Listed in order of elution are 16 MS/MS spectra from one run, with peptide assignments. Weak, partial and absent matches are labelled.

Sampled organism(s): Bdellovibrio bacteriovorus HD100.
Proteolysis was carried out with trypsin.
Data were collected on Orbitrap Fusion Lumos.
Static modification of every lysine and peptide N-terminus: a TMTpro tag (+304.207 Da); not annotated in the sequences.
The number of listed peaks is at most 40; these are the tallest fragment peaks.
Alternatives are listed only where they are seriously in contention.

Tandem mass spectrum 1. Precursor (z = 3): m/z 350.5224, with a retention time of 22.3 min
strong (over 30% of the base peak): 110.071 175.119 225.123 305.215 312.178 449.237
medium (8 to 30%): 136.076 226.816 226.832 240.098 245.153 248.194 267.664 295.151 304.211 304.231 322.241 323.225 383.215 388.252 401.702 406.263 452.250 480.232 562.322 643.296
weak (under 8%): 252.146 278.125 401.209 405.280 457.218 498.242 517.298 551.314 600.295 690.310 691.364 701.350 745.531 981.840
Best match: no peptide assigned

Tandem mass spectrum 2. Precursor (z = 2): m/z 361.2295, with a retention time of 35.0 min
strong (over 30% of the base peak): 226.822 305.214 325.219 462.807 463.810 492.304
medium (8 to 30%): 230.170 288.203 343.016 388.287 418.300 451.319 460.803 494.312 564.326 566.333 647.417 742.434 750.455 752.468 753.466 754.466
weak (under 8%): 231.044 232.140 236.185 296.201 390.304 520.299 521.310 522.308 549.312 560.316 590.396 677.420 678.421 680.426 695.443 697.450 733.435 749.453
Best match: no confident match

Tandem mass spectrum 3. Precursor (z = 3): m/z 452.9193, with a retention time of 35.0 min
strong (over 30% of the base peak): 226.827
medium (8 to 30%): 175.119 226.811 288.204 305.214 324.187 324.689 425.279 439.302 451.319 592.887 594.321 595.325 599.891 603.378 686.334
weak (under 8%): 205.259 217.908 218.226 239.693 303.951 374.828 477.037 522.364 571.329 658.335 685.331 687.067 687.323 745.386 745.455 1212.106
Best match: not identified

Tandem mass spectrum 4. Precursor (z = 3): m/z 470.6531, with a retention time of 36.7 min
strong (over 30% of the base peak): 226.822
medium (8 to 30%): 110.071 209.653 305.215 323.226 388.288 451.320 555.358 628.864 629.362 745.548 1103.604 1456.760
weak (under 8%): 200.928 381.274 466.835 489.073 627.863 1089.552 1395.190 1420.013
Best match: not identified

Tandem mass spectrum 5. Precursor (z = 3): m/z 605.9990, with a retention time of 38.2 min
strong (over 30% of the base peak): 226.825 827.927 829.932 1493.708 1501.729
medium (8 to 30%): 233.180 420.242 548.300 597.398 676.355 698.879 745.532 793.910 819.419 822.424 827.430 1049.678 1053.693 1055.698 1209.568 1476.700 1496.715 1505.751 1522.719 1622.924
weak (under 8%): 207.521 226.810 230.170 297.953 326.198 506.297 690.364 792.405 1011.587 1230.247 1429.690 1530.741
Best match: DQQEQFEKR 75%
Matched peaks: y5 1011.587, y5++ 506.297, y8++ 698.879, b1 420.242, b2 548.300, b3 676.355, b7 1209.568, y8-NH3++ 690.364

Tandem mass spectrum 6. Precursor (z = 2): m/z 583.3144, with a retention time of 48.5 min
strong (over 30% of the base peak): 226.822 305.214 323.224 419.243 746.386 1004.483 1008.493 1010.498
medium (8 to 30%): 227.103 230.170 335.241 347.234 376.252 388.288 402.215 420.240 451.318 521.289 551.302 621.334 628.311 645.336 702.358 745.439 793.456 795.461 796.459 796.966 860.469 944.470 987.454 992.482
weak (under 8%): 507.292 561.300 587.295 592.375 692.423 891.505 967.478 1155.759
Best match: DTPELMR 65%
Matched peaks: y3 419.243, y5 645.336, y6 746.386, b1 420.240, b2 521.289, b5 860.469, y3-NH3 402.215, y5-NH3 628.311, whole tag 305.214

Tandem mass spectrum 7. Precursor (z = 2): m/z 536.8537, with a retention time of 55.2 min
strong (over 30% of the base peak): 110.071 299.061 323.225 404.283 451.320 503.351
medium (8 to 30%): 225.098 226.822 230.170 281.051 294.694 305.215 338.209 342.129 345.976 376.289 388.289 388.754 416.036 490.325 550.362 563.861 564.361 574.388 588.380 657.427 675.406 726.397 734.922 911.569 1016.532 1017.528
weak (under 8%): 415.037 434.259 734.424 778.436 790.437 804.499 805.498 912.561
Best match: no peptide assigned

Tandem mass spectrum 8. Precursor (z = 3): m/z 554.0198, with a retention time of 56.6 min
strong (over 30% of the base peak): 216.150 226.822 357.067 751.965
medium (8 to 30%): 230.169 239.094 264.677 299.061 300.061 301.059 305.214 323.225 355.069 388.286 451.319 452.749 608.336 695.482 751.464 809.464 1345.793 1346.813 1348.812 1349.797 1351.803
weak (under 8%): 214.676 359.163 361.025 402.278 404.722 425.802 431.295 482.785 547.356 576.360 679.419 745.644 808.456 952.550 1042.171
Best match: no peptide assigned

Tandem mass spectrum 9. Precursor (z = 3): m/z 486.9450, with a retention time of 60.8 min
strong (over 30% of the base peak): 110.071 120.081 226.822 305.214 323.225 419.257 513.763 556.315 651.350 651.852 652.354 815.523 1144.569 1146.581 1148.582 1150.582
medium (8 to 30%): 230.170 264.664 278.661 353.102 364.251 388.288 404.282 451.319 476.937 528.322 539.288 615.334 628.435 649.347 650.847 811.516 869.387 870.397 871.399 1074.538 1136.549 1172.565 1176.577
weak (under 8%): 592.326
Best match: unidentified

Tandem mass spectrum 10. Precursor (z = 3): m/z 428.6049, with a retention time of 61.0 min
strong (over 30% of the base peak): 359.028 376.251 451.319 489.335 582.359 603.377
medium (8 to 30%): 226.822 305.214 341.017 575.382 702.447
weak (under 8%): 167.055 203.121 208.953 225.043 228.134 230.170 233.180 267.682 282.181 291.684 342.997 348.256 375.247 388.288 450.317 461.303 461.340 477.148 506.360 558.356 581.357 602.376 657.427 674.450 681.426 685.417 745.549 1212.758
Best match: unassigned

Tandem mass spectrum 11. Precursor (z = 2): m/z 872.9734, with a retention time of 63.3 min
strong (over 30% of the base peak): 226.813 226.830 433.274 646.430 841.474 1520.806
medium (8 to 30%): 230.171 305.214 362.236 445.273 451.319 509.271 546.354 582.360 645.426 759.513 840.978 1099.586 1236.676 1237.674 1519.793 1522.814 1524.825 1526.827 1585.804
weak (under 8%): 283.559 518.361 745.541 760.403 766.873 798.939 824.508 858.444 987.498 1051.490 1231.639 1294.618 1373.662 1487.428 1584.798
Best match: GM[Oxidation]PGGMAQLMK 90%
Species: Bdellovibrio bacteriovorus
Matched peaks: y1 451.319, y2 582.360, y9 1236.676, b1 362.236, b2 509.271, b10 1294.618, b2-CH4SO 445.273, b7-CH4SO 858.444, b9-CH4SO 1099.586, parent-CH4SO++ 840.978, whole tag 305.214

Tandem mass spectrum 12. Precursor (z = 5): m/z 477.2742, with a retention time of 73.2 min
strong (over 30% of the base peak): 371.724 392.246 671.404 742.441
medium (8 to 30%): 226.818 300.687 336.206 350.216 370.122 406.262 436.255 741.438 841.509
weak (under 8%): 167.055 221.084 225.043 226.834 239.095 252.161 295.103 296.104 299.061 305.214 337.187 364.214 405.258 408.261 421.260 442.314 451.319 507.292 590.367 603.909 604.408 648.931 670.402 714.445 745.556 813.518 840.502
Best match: unassigned

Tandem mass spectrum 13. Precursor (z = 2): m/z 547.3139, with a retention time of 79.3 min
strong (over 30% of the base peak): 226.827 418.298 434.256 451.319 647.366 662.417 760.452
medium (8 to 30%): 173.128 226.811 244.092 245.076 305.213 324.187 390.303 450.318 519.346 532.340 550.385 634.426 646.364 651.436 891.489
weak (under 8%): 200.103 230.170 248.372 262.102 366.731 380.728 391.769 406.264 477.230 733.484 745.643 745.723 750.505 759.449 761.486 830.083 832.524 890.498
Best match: no confident match
Part of the spectrum fits: LNDIMVTVK (3+, m/z 547.67): y1 451.319, b2 532.340, y2 550.385, b3 647.366, y3 651.436, y4 750.505, b4 760.452, b5 891.489

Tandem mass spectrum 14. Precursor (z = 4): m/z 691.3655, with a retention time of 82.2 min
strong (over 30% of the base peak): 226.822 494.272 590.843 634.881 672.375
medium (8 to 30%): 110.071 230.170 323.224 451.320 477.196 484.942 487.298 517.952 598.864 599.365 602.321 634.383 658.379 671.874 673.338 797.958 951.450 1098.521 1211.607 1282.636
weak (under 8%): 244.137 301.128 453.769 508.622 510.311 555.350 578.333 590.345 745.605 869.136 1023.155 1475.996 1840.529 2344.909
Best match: unknown

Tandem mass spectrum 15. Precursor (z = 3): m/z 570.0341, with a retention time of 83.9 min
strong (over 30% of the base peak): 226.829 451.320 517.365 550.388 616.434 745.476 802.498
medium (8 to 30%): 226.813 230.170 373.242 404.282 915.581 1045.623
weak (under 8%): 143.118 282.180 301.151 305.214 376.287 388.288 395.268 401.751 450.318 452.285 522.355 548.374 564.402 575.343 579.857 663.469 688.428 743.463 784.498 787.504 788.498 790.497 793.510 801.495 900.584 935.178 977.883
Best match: no reliable match

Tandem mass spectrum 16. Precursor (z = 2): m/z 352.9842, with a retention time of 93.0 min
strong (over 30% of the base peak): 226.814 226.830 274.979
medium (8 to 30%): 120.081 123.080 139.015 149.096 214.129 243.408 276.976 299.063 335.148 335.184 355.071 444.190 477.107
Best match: no confident match